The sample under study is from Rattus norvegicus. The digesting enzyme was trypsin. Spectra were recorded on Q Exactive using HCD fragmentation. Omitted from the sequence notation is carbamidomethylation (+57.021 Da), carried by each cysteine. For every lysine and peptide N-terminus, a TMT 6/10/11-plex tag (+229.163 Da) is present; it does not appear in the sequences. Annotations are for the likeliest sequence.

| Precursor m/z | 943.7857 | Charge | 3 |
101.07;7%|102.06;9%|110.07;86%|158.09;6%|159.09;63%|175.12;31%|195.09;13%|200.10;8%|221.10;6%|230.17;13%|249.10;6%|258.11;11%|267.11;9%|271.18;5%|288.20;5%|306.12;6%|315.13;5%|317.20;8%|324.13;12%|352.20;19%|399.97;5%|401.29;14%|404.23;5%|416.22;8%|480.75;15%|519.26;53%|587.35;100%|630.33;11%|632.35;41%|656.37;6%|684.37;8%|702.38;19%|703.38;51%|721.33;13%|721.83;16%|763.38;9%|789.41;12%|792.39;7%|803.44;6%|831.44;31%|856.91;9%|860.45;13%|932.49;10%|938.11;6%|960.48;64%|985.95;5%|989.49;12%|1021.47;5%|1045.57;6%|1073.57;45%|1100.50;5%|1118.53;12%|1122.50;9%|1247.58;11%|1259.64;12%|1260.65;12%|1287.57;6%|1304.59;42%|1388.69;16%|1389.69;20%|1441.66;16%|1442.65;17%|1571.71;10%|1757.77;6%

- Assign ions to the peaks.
  175.12 (y1 +R) | 288.20 (y2 +L) | 401.29 (y3 +L) | 587.35 (y5 +GE) | 702.38 (y6 +N(deam)) | 789.41 (y7 +S) | 860.45 (y8 +A) | 989.49 (y9 +E) | 1118.53 (y10 +E) | 1247.58 (y11 +E) | 1304.59 (y12 +G) | 1441.66 (y13 +H) | 721.33 (y13^2+) | 317.20 (b1 +S) | 404.23 (b2 +S) | 519.26 (b3 +D) | 632.35 (b4 +I) | 703.38 (b5 +A) | 831.44 (b6 +Q) | 960.48 (b7 +E) | 1073.57 (b8 +L) | 1259.64 (b9 +W) | 1388.69 (b10 +E) | 763.38 (b11^2+ +H) | 158.09 (y1-NH3) | 271.18 (y2-NH3) | 684.37 (y6-H2O) | 1287.57 (y12-NH3) | 803.44 (a6) | 932.49 (a7) | 1045.57 (a8) | 938.11 (prec-NH3^3+) | 195.09 (int(HG)) | 200.10 (int(AQ)) | 249.10 (int(EH-H2O)) | 258.11 (int(QE)) | 267.11 (int(EH)) | 306.12 (int(EHG-H2O)) | 324.13 (int(EHG)) | 101.07 (imm. Q) | 102.06 (imm. E) | 110.07 (imm. H) | 159.09 (imm. W) | 230.17 (intact tag) | 721.83 (y13^2+ isotope) | 1260.65 (b9 isotope) | 1389.69 (b10 isotope) | 1442.65 (y13 isotope)

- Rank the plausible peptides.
  1) SSDIAQELWEHGEEEASN(deam)GELLR (0.99)

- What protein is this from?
  Apolipoprotein B receptor (Apobr, A0A0G2K7M4), residues 189 to 211 (shared; other genes: 1).